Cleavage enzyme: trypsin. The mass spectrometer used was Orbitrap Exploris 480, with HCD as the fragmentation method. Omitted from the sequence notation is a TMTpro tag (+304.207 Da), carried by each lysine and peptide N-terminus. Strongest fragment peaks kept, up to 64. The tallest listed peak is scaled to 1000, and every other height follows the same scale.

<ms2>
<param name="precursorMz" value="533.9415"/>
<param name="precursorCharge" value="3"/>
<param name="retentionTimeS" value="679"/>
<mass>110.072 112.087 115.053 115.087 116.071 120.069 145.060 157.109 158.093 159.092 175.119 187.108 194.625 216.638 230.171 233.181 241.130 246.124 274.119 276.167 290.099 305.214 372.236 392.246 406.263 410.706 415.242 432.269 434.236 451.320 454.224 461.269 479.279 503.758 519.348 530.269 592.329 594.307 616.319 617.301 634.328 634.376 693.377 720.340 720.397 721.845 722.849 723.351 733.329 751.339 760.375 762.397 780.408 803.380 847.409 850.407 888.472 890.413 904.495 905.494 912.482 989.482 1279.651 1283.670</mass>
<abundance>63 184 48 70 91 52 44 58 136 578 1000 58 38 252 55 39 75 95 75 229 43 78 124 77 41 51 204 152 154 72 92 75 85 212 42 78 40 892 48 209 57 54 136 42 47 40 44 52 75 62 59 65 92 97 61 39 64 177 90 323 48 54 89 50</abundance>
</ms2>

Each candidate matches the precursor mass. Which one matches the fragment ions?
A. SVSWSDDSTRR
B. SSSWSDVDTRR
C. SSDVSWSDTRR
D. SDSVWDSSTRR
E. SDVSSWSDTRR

C, namely SSDVSWSDTRR.

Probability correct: 99%
Marked peaks:
| m/z | ion |
|---|---|
| 175.119 | y1 |
| 432.269 | y3 |
| 216.638 | y3 2+ |
| 634.328 | y5 |
| 410.706 | y6 2+ |
| 454.224 | y7 2+ |
| 503.758 | y8 2+ |
| 392.246 | b1 |
| 479.279 | b2 |
| 594.307 | b3 |
| 693.377 | b4 |
| 780.408 | b5 |
| 157.109 | y1-H2O |
| 158.093 | y1-NH3 |
| 415.242 | y3-NH3 |
| 530.269 | y4-NH3 |
| 616.319 | y5-H2O |
| 617.301 | y5-NH3 |
| 803.380 | y6-NH3 |
| 890.413 | y7-NH3 |
| 989.482 | y8-NH3 |
| 461.269 | b2-H2O |
| 762.397 | b5-H2O |
| 187.108 | int. VS |
| 246.124 | int. SW-CO |
| 274.119 | int. SW |
| 112.087 | Imm-R-NH3 |
| 159.092 | Imm-W |
| 305.214 | cleaved tag |